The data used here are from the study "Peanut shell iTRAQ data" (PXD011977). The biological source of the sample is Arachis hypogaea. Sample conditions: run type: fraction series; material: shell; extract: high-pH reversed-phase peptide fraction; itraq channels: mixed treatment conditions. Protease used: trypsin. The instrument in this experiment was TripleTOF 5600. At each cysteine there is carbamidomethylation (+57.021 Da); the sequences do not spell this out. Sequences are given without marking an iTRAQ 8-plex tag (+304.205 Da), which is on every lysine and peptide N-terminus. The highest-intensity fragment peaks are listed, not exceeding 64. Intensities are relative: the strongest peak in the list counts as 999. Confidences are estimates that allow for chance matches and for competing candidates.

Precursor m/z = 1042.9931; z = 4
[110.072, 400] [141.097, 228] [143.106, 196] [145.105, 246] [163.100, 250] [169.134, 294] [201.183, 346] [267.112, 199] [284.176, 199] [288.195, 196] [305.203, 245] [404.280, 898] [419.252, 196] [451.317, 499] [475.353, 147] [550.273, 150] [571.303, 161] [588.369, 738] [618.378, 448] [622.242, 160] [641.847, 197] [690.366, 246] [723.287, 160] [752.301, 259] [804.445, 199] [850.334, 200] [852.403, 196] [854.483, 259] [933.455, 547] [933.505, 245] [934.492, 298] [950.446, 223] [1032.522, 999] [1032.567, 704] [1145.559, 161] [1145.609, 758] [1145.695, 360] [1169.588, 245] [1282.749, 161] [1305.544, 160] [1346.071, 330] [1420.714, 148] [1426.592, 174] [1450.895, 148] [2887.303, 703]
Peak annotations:
451.317  y1
588.369  y2
854.483  y4
1420.714  y9
1346.071  y19 2+
2887.303  y21
404.280  b1
618.378  b3
804.445  b5
933.505  b6
1032.567  b7
1145.609  b8
641.847  b9 2+
690.366  b10 2+
475.353  a2
267.112  int. EH
622.242  int. PEEEH
110.072  imm(H)
Shortlist:
* VVDEGEVLHPVPEEEHEVEEYHDAQDEHHK 90%
Formula: C167[13C]14H270N48[15N]2O63
Calculated monoisotopic mass: 4167.9871 Da
Mass error: -10.5 ppm
Share of listed intensity explained: 51%
Backbone bonds with an ion: 13 of 29
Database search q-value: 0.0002